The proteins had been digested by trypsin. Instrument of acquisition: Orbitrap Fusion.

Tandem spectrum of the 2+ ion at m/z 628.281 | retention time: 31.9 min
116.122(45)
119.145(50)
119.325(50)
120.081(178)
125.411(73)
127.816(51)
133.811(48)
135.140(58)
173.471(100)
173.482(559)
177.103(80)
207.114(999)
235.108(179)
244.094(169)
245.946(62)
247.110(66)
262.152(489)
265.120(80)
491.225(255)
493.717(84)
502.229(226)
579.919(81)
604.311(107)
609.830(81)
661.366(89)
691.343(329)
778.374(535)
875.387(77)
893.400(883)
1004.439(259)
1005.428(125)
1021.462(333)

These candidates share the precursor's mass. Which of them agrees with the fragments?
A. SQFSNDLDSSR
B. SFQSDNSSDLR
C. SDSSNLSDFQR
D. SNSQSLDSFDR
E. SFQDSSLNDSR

Answer: E, SFQDSSLNDSR.

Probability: 0.99
Annotation:
| m/z | ion |
|---|---|
| 207.114 | a2 |
| 893.400 | y8 |
| 778.374 | y7 |
| 262.152 | y2 |
| 1021.462 | y9 |
| 691.343 | y6 |
| 1004.439 | y9-NH3 |
| 491.225 | y4 |
| 502.229 | y9-H2O 2+ |
| 235.108 | b2 |
| 120.081 | imm(F) |
| 244.094 | QD internal |
| 604.311 | y5 |
| 875.387 | y8-H2O |